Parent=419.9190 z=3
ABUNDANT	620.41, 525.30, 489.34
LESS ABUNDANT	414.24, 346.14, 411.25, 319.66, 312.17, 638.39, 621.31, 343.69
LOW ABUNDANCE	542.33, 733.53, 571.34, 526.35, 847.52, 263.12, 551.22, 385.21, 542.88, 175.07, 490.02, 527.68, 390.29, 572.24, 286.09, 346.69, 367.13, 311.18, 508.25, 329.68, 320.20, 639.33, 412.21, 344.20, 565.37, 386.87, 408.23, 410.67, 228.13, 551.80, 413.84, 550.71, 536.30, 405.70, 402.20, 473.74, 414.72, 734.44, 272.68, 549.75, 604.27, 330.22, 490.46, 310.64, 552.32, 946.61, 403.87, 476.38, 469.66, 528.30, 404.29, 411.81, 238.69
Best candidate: [TMTpro]-IAMLNVHR (confidence 99%)
Mods: a TMTpro tag on the N-terminus
Share of listed intensity explained: 66%
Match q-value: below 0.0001
Species: Streptomyces formicae
Precursor neutral mass: 1256.735 Da
Explained peaks: 620.41 [b(3)], 525.30 [y(4)], 489.34 [b(2)], 414.24 [precursor-H2O+++], 411.25 [y(3)], 319.66 [y(5)++], 312.17 [y(2)], 638.39 [y(5)], 621.31 [b(3) isotope], 542.33 [b(7)++], 733.53 [b(4)], 526.35 [y(4) isotope], 847.52 [b(5)], 263.12 [y(4)++], 385.21 [y(6)++], 175.07 [y(1)], 390.29 [a(1)], 508.25 [y(4)-NH3], 639.33 [y(5) isotope], 734.44 [b(4) isotope], 946.61 [b(6)]

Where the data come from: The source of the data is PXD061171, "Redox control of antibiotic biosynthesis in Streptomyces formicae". Source organism: Streptomyces formicae. Conditions of this sample: material: whole-cell biomass; medium: SFM agar; time: 5 days growth. Peptides were generated by digestion with trypsin. The instrument was Orbitrap Eclipse, and the fragmentation method was CID. Expect fragment mass errors of up to 0.5 m/z.